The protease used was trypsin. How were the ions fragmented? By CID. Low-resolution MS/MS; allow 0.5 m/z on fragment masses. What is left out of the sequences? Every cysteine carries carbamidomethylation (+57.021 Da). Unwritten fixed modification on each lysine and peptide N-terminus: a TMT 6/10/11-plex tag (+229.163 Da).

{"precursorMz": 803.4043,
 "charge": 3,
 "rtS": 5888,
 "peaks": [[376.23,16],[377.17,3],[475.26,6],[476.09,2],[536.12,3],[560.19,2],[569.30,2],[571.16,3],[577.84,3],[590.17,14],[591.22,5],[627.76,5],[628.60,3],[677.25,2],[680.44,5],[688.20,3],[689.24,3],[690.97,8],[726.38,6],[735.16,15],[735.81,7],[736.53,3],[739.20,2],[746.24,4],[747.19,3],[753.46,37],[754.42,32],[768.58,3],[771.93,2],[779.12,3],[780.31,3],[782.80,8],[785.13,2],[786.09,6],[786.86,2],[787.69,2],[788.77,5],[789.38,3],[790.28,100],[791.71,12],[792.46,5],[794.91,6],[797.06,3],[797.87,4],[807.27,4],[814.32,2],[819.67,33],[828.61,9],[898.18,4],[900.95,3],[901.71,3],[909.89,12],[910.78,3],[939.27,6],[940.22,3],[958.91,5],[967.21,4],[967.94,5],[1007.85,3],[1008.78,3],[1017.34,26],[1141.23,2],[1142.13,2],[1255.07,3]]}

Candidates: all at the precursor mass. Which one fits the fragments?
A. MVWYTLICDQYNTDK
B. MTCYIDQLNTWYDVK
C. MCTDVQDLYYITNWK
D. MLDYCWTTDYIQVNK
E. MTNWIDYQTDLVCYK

Option B.

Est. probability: 99%
Peak identities: 376.23 y1; 475.26 y2; 476.09 y2 isotope; 577.84 y7++; 590.17 y3; 591.22 y3 isotope; 735.16 b10++ or y4-H2O; 753.46 y4; 785.13 b4; 819.67 b11-H2O++; 828.61 b11++; 909.89 b12++; 1017.34 b14++